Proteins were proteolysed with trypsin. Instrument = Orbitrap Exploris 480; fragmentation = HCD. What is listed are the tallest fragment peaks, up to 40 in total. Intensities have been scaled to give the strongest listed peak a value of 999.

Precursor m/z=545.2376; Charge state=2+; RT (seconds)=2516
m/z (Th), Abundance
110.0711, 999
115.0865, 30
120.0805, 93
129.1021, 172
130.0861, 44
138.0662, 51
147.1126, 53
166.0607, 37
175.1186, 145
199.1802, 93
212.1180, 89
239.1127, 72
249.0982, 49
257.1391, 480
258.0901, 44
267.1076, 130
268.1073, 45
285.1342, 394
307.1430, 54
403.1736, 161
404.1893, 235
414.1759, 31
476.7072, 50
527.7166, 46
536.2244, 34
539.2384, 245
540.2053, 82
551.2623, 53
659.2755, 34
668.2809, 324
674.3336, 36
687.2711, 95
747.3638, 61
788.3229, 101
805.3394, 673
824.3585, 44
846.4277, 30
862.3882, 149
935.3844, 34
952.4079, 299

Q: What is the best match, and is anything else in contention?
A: HFHEGC[Carbamidomethyl]FR
Certainty: 0.99
Alternatives: n/a

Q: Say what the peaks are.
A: imm(H) at 110.0711, imm(F) at 120.0805, y1+ at 175.1186, a2+ at 257.1391, b2+ at 285.1342, y6++ at 403.1736, int(FHE) at 414.1759, y7++ at 476.7072, y4+ at 539.2384, y5+ at 668.2809, y6+ at 805.3394, y7-NH3+ at 935.3844, y7+ at 952.4079
Looks chimeric with: HEASDFPC[Carbamidomethyl]K [z=2] - y1+ at 147.1126, b2+ at 267.1076, y2+ at 307.1430, b5+ at 540.2053, y4+ at 551.2623, b6+ at 687.2711, y7+ at 824.3585